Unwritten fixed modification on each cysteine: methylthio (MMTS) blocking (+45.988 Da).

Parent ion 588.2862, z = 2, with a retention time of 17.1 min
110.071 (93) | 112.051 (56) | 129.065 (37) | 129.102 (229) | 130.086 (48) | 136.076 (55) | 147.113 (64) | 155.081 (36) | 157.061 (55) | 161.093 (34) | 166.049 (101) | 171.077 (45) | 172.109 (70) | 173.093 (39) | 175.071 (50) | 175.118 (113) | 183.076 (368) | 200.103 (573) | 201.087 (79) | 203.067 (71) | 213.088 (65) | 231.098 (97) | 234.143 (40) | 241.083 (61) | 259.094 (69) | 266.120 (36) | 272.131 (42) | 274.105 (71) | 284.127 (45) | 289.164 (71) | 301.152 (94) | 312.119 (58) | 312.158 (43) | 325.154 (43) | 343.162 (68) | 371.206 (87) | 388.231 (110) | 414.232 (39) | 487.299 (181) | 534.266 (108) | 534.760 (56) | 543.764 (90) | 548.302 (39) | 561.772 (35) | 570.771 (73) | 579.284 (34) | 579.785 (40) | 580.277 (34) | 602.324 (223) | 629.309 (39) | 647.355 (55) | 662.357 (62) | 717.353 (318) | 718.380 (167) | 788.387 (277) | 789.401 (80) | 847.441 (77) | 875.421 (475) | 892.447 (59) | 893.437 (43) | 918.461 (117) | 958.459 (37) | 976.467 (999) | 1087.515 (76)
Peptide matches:
- AQTSADDVVNR (high)
PTMs: none
Mass error: +0.0 ppm
Intensity explained: 60%
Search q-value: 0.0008
Measured neutral mass: 1174.558 Da
Stretches of unproven order: A1-Q2
Explained peaks: 172.109 a_2, 175.118 y_1, 183.076 b_2-NH3, 200.103 b_2, 274.105 int(SAD), 284.127 b_3-NH3, 289.164 y_2, 301.152 b_3, 371.206 y_3-NH3, 388.231 y_3, 487.299 y_4, 543.764 y_10-H2O²⁺, 579.284 prec-H2O²⁺, 579.785 prec-H2O²⁺ 13C, 602.324 y_5, 717.353 y_6, 788.387 y_7, 875.421 y_8, 958.459 y_9-H2O, 976.467 y_9

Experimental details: Proteolysis was carried out with trypsin. Note that the data were acquired on Orbitrap Exploris 480 with HCD fragmentation.